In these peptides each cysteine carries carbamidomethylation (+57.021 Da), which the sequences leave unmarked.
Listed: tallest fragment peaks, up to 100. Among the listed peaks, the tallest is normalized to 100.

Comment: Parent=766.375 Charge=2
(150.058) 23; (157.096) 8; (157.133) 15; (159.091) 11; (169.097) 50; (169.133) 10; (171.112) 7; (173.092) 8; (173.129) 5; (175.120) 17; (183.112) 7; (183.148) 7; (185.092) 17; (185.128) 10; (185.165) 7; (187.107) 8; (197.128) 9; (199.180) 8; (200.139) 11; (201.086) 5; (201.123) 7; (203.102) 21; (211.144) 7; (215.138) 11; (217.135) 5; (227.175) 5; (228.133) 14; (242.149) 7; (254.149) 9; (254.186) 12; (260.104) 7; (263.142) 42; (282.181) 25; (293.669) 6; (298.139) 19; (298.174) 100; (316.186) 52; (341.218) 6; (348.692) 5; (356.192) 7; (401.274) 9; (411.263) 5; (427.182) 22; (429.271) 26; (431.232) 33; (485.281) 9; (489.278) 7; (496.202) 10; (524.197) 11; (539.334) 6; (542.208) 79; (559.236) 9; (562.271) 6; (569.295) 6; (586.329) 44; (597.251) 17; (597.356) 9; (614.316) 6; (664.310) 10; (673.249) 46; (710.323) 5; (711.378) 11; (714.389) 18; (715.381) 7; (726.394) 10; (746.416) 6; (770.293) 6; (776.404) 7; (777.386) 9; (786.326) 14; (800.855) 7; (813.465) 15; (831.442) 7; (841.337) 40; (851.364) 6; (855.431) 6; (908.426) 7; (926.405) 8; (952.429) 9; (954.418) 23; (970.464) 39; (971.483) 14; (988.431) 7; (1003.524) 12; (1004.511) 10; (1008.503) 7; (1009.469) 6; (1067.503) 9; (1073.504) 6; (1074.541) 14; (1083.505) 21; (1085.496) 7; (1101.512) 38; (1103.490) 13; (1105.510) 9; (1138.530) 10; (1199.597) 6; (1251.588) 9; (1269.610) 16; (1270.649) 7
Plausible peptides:
  TTILPAEEDMPAIM (prob. 99%)
Modified residues: none | Molecular formula: C66H110N14O23S2 | Calculated mass: 1530.7310 Da | Bonds covered: 9 of 13 | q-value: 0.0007 | Specificity: one end was not made by the enzyme
Annotation: 150.058 (y1), 185.092 (b2-H2O), 203.102 (b2), 263.142 (y2), 282.181 (int. LPA), 298.139 (int. PAE), 298.174 (b3-H2O), 316.186 (b3), 401.274 (a4), 411.263 (b4-H2O), 427.182 (int. PAEE), 429.271 (b4), 431.232 (y4), 542.208 (int. PAEED), 562.271 (y5), 597.356 (b6), 673.249 (int. PAEEDM), 726.394 (b7), 970.464 (b9), 1083.505 (b10-H2O), 1101.512 (b10), 1251.588 (b12-H2O), 1269.610 (b12)

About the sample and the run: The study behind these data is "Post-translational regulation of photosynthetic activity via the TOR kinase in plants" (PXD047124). Organism of origin: Nicotiana benthamiana. Experimental condition: material: leaf; treatment: AZD-8055 (TOR inhibitor); dose: 10 µM. The digestion used trypsin. Acquisition: HCD on Q Exactive.